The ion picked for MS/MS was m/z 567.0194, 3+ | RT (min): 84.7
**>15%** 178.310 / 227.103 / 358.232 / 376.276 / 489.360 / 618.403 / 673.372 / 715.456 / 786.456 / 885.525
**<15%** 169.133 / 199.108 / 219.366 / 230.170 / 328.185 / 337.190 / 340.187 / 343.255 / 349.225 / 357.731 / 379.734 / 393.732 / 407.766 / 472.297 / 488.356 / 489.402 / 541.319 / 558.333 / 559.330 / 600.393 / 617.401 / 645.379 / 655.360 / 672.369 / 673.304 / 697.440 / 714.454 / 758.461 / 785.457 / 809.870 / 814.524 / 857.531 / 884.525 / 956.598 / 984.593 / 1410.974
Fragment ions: y1+ +K(tmt) = 376.276; y2+ +I = 489.360; y3+ +E = 618.403; y4+ +P = 715.456; y4++ = 358.232; y5+ +V = 814.524; y5++ = 407.766; b1+ +(tmt)-L = 343.255; b2+ +E = 472.297; b3+ +S = 559.330; b4+ +N = 673.372; b5+ +I = 786.456; b6+ +V = 885.525; b7+ +V = 984.593; y3-H2O+ = 600.393; y4-H2O+ = 697.440; y4-H2O++ = 349.225; b3-H2O+ = 541.319; b4-H2O+ = 655.360; a4+ = 645.379; a5+ = 758.461; a6+ = 857.531; a7+ = 956.598; internal PE-CO = 199.108; internal PE = 227.103; internal PEI = 340.187; whole tag = 230.170
Leading candidate: (tmt)-LESNIVVPEIK(tmt) (99%)
Mods: a TMT 6/10/11-plex tag on the N-terminus and a TMT 6/10/11-plex tag on K11
Formula: C72[13C]8H137N15[15N]2O22
Calculated monoisotopic mass: 1698.0333 Da
Precursor mass error: +1.8 ppm
Explained intensity: 91%
Bonds covered: 10 of 10
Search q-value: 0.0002
Taxon: Arabidopsis thaliana
Observed mass: 1698.036 Da

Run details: This one is from Arabidopsis thaliana. The sample: strain: Col-4; material: seedlings; genotype: wild type; medium: half-strength Murashige and Skoog, 1% sucrose, agar; fraction: 5. The proteins underwent trypsin digestion. The instrument was Orbitrap Fusion Lumos, and the fragmentation method was HCD.